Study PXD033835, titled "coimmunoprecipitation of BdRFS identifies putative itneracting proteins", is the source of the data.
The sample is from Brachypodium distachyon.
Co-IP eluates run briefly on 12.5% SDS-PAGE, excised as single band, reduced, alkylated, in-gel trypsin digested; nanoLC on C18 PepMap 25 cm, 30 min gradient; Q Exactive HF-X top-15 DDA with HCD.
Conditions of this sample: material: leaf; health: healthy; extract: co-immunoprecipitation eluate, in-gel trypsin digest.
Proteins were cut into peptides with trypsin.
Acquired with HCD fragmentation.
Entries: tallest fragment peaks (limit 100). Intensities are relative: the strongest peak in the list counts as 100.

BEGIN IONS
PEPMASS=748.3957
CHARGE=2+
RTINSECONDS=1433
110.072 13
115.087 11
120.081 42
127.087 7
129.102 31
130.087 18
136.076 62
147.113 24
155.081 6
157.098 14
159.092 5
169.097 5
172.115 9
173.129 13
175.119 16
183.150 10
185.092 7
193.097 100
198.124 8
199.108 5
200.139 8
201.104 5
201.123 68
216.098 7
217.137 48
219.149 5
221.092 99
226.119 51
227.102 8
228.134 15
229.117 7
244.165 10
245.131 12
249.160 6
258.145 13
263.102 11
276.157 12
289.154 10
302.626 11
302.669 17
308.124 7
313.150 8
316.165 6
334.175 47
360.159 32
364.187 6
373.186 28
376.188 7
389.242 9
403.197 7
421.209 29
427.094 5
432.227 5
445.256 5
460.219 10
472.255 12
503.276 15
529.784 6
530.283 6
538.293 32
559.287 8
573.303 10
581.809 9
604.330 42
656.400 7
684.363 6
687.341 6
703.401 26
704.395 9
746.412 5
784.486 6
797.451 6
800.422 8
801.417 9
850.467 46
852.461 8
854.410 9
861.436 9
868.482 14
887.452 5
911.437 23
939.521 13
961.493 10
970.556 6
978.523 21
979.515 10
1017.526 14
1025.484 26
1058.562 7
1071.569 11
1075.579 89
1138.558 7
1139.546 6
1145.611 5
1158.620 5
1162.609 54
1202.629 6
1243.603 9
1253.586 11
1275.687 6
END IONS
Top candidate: GYISPQFVTNLEK
ID confidence: 99%
Also possible: none in contention
Calculated mass: 1494.7718 Da; Precursor error: +3.3 ppm; Share of listed intensity explained: 67%; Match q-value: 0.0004; Protein: RuBisCO large subunit-binding protein subunit alpha, chloroplastic (LOC100846575, I1IW31); Position in protein: 233-245; Neutral mass: 1494.777 Da; Order not shown by the fragments: G1-Y2
Matched peaks:
* 120.081 = Imm-F
* 129.102 = y1-H2O
* 130.087 = y1-NH3
* 136.076 = Imm-Y
* 147.113 = y1
* 157.098 = int(SP-CO)
* 173.129 = int(IS-CO)
* 185.092 = int(SP)
* 193.097 = a2
* 198.124 = int(PQ-CO)
* 200.139 = int(NL-CO)
* 201.123 = int(IS)
* 216.098 = int(TN)
* 221.092 = b2
* 226.119 = int(PQ)
* 228.134 = int(NL)
* 258.145 = y2-H2O
* 276.157 = y2
* 313.150 = int(SPQ)
* 316.165 = b3-H2O
* 334.175 = b3
* 364.187 = int(YIS)
* 373.186 = int(PQF)
* 389.242 = y3
* 403.197 = b4-H2O
* 421.209 = b4
* 460.219 = int(SPQF)
* 472.255 = int(PQFV)
* 503.276 = y4
* 529.784 = y9-NH3^2
* 530.283 = y9-NH3^2 13C
* 538.293 = y9^2
* 573.303 = int(PQFVT)
* 581.809 = y10^2
* 604.330 = y5
* 703.401 = y6
* 850.467 = y7
* 961.493 = y8-NH3
* 978.523 = y8
* 1058.562 = y9-NH3
* 1075.579 = y9
* 1162.609 = y10
* 1202.629 = b11-H2O
* 1275.687 = y11